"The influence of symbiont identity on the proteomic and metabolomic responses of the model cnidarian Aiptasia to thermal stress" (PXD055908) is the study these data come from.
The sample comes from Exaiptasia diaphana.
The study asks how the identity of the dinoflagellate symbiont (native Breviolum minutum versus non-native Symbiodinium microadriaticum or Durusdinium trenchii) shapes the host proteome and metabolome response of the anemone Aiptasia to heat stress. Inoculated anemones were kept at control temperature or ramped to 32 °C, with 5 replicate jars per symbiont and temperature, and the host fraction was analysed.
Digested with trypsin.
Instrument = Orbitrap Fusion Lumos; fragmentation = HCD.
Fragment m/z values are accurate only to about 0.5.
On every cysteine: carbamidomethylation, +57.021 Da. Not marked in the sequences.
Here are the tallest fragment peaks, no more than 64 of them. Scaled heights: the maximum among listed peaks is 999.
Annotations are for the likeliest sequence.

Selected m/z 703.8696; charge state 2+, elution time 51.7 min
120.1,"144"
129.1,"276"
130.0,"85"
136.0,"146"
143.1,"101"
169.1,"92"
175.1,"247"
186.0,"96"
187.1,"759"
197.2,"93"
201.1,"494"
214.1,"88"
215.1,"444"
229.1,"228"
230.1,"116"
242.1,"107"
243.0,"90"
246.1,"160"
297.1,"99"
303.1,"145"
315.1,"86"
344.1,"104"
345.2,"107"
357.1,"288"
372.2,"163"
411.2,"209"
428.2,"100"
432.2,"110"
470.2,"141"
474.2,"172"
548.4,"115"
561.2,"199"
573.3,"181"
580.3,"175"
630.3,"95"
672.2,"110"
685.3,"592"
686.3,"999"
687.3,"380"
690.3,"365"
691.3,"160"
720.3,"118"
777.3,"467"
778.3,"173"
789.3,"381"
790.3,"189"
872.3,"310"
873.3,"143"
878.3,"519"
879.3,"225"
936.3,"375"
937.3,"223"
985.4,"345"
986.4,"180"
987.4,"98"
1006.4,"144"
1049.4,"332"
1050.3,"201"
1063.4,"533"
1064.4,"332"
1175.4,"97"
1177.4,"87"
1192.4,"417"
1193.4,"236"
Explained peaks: 175.1 (y1); 246.1 (y2); 345.2 (y3); 474.2 (y4); 573.3 (y5); 720.3 (y6); 777.3 (y7); 878.3 (y8); 1006.4 (y9); 1063.4 (y10); 1192.4 (y11); 215.1 (b2); 344.1 (b3); 630.3 (b6); 229.1 (y2-NH3); 197.2 (b2-H2O); 187.1 (a2); 120.1 (imm. F); 778.3 (y7 isotope); 879.3 (y8 isotope); 1064.4 (y10 isotope); 1193.4 (y11 isotope)
Proposed sequence: TLEGQTGFVEVAR
Confidence: 99%
PTMs: none
Monoisotopic mass: 1405.7201 Da
Error: +3.2 ppm
Backbone bonds with an ion: 11 of 12
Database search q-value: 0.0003
Order not fixed by the main ion series: T1-L2